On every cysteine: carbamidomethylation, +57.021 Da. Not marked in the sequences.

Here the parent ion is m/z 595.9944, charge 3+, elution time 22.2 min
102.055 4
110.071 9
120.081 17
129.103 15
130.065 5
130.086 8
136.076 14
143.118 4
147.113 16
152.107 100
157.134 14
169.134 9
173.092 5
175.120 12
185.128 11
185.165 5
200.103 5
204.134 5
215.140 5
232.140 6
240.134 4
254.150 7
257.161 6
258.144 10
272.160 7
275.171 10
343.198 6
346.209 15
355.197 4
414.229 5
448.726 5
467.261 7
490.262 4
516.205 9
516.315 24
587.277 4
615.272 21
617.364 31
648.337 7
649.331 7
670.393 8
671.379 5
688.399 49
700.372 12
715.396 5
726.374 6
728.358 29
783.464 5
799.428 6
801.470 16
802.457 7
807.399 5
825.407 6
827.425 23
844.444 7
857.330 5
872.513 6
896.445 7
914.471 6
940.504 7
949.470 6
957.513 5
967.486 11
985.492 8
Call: GGVGK(+68.03)TTSSAAIATGLAQK, 0.99
Modifications: crotonylation on K5; Mass error: -1.0 ppm; Intensity explained: 38%; Backbone bonds with an ion: 9 of 18; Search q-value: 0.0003; Taxon: Escherichia coli; Observed mass: 1784.961 Da; Order not fixed by the main ion series: G1-K5, T6-A10, G15-L16
Ions assigned: 688.40 y7 | 617.36 y6 | 516.32 y5 | 147.11 y1 | 346.21 y3 | 129.10 y1-H2O | 967.49 b11-H2O | 258.14 y2-NH3 | 275.17 y2 | 130.09 y1-NH3 | 670.39 y7-H2O | 985.49 b11 | 896.45 b10-H2O | 467.26 b5 | 254.15 TGL-H2O internal | 272.16 TGL internal | 343.20 SAAI internal | 825.41 b9-H2O | 872.51 y9 | 257.16 y2-H2O | 448.73 b10-H2O²⁺ | 671.38 y7-NH3 | 355.20 GK(+68.03)T internal

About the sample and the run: Organism(s): Escherichia coli. The sample: material: whole-cell protein; genotype: wild type; extract: crotonyl-lysine peptide enrichment. Proteolysis: trypsin. Fragmentation by HCD; spectra measured on Q Exactive.